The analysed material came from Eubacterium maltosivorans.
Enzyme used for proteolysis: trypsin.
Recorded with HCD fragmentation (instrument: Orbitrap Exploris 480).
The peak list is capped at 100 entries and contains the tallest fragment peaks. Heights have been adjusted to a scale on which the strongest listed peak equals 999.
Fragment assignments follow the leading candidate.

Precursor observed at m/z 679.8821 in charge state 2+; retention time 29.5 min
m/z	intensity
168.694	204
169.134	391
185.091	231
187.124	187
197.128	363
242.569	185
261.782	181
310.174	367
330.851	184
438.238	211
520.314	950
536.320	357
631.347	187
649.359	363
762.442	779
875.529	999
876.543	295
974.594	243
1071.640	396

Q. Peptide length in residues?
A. Length: 12 residues.

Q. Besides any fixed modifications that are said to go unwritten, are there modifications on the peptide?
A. No modification to report.

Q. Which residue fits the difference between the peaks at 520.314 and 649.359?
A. The match is glutamate (E): gap 129.045, residue mass 129.043.

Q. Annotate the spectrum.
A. 310.17: y(2) +YK, 520.31: y(4) +PI, 649.36: y(5) +E, 762.44: y(6) +L, 875.53: y(7) +L, 974.59: y(8) +V, 1071.64: y(9) +P, 536.32: y(9)++, 631.35: y(5)-H2O, 169.13: internal PV-CO, 185.09: internal SP, 197.13: internal PV

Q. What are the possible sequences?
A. EASPVLLEPIYK
P(correct): 99%
Lower-ranked matches: none close

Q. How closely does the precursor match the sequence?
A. Calculation gives m/z 679.8819, hence an error of +0.2 ppm.

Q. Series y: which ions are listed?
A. y2, y4, y5, y6, y7, y8 and y9.

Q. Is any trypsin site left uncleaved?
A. There are none.

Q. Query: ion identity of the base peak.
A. m/z: 875.529 | Ion: y(7) | Description: the last 7 residues (LLEPIYK), charge 1+